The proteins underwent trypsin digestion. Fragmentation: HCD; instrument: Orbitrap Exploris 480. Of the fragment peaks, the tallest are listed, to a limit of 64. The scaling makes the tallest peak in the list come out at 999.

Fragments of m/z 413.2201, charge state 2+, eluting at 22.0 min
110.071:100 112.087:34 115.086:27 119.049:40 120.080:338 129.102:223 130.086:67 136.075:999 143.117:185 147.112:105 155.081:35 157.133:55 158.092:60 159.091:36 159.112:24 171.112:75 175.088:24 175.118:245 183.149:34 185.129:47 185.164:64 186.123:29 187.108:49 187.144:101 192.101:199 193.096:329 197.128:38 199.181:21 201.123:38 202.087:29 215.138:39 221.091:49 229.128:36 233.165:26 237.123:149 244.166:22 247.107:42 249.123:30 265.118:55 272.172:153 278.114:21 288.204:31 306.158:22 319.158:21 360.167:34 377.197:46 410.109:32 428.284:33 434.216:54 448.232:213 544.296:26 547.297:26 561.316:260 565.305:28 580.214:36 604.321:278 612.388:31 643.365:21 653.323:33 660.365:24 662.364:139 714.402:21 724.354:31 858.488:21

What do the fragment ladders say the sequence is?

Precursor m/z 413.2201, charge 2+, neutral mass 824.426 Da.

y ladder (C-terminus first), start = water + proton (19.018):
y1 175.118: +156.100 = R
y3 377.197: +202.079 = maybe A + M, or T + T; order not shown
y4 448.232: +71.035 = A
y5 561.316: +113.084 = L/I
y6 662.364: +101.048 = T
Remainder from the last y ion to MH+: 163.07 = Y

That gives YTLA[gap 202.079]R; these steps do not settle the rest. Any L could be I.

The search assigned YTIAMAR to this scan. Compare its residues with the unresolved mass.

202.079: MA, 202.078 by calculation
Calculated mass 824.421 Da; observed 824.426 Da.

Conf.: very strong, 99%
Ions assigned: 136.075 = imm Y; 561.316 = y5; 175.118 = y1; 448.232 = y4; 237.123 = a2; 662.364 = y6; 187.144 = int. TI-CO; 158.092 = y1-NH3; 157.133 = int. IA-CO; 265.118 = b2; 185.129 = int. IA; 377.197 = y3; 247.107 = b2-H2O; 215.138 = int. TI; 197.128 = int. TI-H2O; 229.128 = y2-NH3; 360.167 = y3-NH3; 112.087 = imm R-NH3